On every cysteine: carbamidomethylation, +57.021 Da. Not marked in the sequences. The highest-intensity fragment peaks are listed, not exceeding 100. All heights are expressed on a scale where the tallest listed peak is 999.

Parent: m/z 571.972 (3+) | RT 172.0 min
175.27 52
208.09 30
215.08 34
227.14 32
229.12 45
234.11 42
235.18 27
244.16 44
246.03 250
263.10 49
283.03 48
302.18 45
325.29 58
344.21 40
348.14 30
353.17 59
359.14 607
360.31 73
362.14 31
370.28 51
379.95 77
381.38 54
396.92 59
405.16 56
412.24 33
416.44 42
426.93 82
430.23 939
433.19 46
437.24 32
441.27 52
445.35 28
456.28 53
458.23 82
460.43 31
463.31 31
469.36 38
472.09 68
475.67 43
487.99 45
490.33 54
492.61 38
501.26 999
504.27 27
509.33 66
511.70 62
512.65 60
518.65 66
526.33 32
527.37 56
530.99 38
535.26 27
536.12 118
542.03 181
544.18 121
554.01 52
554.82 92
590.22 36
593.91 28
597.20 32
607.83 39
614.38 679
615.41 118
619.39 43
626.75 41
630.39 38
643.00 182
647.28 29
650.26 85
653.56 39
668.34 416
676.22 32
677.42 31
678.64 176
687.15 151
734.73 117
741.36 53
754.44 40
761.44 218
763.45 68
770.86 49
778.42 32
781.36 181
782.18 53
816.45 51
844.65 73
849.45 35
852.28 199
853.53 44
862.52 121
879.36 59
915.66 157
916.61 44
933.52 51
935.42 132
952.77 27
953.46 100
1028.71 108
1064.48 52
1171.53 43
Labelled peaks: y5 (501.26), y4 (430.23), y6 (614.38), y3 (359.14), b6 (668.34), y2 (246.03), y7 (761.44), b8 (852.28), b12^2 (643.00), b7 (781.36), b13^2 (678.64), b9-H2O (935.42), y8 (862.52), y6+i (615.41), b14^2 (734.73), b9 (953.46), b6-H2O (650.26), b8^2 (426.93), y9-H2O^2 (458.23), y3+i (360.31), b3 (353.17), b7+i (782.18), y9 (933.52), y2-NH3 (229.12), y4-H2O (412.24), b5 (597.20)
Match: HTNDEAIATFLAAIAR, 0.99
PTMs: none | Backbone bonds with an ion: 11 of 15 | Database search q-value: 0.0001 | Protein match: 19S proteasome non-atpase subunit 8 (CGC20_33515, A0A3S5H7R2) | Species: Leishmania donovani | Observed mass: 1712.894 Da | Stretches of unproven order: H1-N3, D4-E5, A15-R16

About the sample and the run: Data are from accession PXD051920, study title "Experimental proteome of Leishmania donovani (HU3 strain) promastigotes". The sample analysed here came from Leishmania donovani. Conditions of this sample: strain: HU3; material: promastigote cells; time: mid-logarithmic growth phase; medium: RPMI with 10% fetal bovine serum and hemin. For digestion, trypsin was used. Recorded on LTQ Orbitrap Velos. MS2 resolution: low (0.5 m/z tolerance).